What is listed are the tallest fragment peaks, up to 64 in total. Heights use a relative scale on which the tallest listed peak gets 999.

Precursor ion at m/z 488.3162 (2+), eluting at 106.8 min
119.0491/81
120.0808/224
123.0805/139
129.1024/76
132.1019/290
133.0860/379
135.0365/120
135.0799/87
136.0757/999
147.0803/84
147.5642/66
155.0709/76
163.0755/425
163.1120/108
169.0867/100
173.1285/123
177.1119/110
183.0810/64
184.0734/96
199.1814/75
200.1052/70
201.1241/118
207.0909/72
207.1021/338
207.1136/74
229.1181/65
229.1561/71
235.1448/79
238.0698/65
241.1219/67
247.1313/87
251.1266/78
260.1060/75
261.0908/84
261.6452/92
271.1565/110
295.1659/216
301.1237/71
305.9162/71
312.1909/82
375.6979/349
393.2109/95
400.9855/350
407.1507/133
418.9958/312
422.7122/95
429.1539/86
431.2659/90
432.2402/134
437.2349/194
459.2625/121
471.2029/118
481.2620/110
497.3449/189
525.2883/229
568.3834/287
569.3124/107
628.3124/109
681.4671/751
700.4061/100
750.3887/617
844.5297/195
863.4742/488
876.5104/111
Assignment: KAALIALYL
Assignment confidence: 95%
Molecular formula: C48H82N10O11; Precursor mass error: +1.4 ppm; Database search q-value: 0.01; Order not fixed by the main ion series: K1-I5
Fragment assignments: imm. Y 136.0757 | b7 681.4671 | y1 132.1019 | b6 568.3834 | y2 295.1659 | b8 844.5297 | b5 497.3449

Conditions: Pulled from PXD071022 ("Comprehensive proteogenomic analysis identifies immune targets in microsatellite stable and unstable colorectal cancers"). The sample under study is from Homo sapiens. The sample: material: primary tumor tissue (colon); clinical group: colorectal adenocarcinoma; extract: HLA class I peptides (W6/32 immunoprecipitation). Was there a digestion step? No, the peptides were measured without protease treatment. Data were collected on Orbitrap Ascend.